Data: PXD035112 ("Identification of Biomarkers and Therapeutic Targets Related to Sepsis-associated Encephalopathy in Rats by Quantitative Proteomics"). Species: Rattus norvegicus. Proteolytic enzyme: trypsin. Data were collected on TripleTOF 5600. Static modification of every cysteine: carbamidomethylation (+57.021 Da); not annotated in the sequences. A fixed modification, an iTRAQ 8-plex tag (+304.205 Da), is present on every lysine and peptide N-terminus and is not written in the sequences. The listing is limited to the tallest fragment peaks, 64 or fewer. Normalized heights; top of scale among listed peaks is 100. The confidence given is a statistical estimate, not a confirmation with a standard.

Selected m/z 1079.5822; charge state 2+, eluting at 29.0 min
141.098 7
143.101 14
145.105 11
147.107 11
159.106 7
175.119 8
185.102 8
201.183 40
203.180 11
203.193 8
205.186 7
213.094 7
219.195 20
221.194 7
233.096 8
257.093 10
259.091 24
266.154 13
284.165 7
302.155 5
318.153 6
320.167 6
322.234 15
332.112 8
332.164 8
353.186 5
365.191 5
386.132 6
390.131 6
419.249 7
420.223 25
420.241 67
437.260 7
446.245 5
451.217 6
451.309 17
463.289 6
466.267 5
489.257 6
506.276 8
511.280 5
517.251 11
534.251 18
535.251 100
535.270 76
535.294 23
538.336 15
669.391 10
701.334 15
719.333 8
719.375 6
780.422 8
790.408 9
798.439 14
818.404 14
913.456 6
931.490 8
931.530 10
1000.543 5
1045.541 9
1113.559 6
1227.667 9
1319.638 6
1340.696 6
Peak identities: y1 451.31; y3 669.39; y4 798.44; y5 913.46; y7 1113.56; y9 1340.70; b1 420.24; b2 535.27; b5 818.40; b6 931.49; b7 1045.54; y4-H2O 780.42; b2-H2O 517.25; b4-H2O 701.33; b9-H2O 1227.67
Best match: DDPSVINISDEMSK (99%)
PTMs: only the fixed ones
Share of listed intensity explained: 33%